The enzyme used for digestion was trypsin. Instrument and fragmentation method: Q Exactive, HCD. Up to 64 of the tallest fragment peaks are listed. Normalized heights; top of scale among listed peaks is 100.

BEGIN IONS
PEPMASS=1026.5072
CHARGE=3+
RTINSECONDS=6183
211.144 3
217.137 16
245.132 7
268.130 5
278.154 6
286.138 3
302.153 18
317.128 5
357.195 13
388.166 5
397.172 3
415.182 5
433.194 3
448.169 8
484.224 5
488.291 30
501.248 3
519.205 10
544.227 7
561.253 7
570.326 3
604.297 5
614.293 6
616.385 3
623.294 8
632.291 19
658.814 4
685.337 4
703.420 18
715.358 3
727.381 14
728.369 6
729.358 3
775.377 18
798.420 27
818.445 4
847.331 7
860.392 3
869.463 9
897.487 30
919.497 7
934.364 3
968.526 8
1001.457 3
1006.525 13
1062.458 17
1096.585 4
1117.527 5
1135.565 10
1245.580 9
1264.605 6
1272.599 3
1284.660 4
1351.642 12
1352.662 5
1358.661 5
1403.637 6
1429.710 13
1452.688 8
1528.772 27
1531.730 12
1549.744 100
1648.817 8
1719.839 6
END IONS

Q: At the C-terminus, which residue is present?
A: K (lysine).

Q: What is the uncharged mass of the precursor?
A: First m/z − 1.00728, then × 3: 3076.500 Da.

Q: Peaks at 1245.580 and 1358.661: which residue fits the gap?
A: The distance between the peaks is 113.081, which fits the residue mass of leucine or isoleucine (L/I), 113.084.

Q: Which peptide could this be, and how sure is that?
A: IMGMQAPMKEQIAVPTSEESTDSKPLMK
ID confidence: almost certain

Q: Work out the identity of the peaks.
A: 278.154 y2, 488.291 y4, 616.385 y5, 703.420 y6, 818.445 y7, 919.497 y8, 1006.525 y9, 1135.565 y10, 1264.605 y11, 1351.642 y12, 1452.688 y13, 1549.744 y14, 775.377 y14++, 1648.817 y15, 1719.839 y16, 245.132 b2, 302.153 b3, 433.194 b4, 561.253 b5, 632.291 b6, 860.392 b8, 1117.527 b10, 1245.580 b11, 623.294 b11++, 1358.661 b12, 1429.710 b13, 715.358 b13++, 1528.772 b14, 1531.730 y14-H2O, 415.182 b4-H2O, 544.227 b5-NH3, 614.293 b11-H2O++, 217.137 a2, 604.297 a6, 211.144 int PL, 268.130 int PTS-H2O, 286.138 int PTS, 317.128 int GMQ, 357.195 int PMK, 388.166 int GMQA, 448.169 int MGMQ, 727.381 int PMKEQI

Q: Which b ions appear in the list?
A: b2, b3, b4, b5, b6, b8, b10, b11, b12, b13 and b14.